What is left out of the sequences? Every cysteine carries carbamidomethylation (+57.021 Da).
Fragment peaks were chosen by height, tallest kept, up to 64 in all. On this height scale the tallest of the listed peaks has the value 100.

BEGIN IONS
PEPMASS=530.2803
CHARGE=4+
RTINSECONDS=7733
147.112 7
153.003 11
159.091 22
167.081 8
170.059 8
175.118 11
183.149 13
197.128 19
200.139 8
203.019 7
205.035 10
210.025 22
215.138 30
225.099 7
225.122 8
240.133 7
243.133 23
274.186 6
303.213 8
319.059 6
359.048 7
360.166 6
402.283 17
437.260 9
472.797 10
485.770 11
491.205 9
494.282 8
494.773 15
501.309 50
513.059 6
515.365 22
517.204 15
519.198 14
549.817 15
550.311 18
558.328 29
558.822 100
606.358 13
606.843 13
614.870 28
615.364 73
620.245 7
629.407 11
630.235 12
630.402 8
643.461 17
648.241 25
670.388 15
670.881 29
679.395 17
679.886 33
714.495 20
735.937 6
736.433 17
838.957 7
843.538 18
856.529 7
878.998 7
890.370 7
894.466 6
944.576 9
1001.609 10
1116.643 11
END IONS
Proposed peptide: MSGGWELELNGTEAKLVRK
Confidence: 0.99
Modified residues: none | Formula: C92H152N26O29S | Share of listed intensity explained: 49% | Backbone bonds with an ion: 14 of 18 | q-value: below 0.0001 | Source protein: Complement component 1 Q subcomponent-binding protein, mitochondrial (C1QBP, Q07021) | Position in protein: 105-123 | Measured neutral mass: 2117.092 Da
Peak annotations: 147.112 (y1), 159.091 (imm. W), 200.139 (AK internal), 215.138 (EL-CO internal), 225.122 (EL-H2O internal), 243.133 (EL internal), 303.213 (y2), 402.283 (y3), 472.797 (y8²⁺), 491.205 (a5), 501.309 (y9²⁺), 515.365 (y4), 519.198 (b5), 549.817 (y10-NH3²⁺), 558.328 (y10²⁺), 606.358 (y11-NH3²⁺), 614.870 (y11²⁺), 620.245 (a6), 630.235 (b6-H2O), 643.461 (y5), 648.241 (b6), 670.388 (y12-H2O²⁺), 670.881 (y12-NH3²⁺), 679.395 (y12²⁺), 714.495 (y6), 735.937 (y13²⁺), 843.538 (y7), 890.370 (b8), 944.576 (y8), 1001.609 (y9)

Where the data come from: Species listed for the study: Homo sapiens and Mus musculus. Cleavage enzyme: trypsin. The mass spectrometer used for acquisition was Q Exactive.